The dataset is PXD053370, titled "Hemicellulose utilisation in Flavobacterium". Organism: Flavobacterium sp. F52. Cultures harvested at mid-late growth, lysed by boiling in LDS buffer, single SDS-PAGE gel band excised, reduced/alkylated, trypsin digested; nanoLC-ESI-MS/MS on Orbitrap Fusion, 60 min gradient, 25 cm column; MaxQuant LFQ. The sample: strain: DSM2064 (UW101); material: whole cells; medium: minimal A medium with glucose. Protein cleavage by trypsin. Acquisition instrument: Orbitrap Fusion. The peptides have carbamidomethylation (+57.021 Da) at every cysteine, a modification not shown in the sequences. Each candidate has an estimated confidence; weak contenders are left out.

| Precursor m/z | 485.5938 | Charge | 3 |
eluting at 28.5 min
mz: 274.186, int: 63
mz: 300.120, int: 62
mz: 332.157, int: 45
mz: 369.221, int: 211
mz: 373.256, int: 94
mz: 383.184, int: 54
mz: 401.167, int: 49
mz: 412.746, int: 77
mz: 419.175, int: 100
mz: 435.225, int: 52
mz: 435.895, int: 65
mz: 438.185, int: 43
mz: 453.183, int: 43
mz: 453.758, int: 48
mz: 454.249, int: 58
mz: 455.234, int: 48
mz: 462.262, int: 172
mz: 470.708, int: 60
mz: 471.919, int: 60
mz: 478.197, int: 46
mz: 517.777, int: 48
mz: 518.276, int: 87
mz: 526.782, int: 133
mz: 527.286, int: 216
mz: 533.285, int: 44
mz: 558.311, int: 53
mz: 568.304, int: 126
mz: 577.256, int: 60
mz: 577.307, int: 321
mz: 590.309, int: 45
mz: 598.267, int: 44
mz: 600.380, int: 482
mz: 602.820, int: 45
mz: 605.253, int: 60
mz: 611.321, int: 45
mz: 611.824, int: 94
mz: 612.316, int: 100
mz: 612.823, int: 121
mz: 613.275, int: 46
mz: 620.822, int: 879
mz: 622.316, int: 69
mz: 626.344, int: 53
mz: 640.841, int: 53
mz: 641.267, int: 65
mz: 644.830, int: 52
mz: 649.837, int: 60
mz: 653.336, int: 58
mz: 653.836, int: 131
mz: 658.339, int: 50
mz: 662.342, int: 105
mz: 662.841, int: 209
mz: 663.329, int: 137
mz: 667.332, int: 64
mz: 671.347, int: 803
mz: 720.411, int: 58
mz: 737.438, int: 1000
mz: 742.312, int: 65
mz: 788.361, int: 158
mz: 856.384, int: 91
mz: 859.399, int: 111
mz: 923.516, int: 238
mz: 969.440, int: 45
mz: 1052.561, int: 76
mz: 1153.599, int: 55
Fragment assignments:
mz,ion
274.19,y2
373.26,y3
600.38,y5
737.44,y6
369.22,y6^2
923.52,y7
462.26,y7^2
1052.56,y8
526.78,y8^2
1153.60,y9
577.31,y9^2
620.82,y10^2
671.35,y11^2
969.44,b8
720.41,y6-17
517.78,y8-18^2
518.28,y8-17^2
568.30,y9-18^2
611.82,y10-18^2
612.32,y10-17^2
662.34,y11-18^2
662.84,y11-17^2
419.18,internal-TSTE
438.19,internal-WHN
453.18,internal-EWH
Likeliest peptide: ITSTEWHNLVVR 99%
Calculated mass: 1453.7678 Da; Precursor mass error: -5.6 ppm; Matched intensity: 67%; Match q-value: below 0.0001; Precursor neutral mass: 1453.760 Da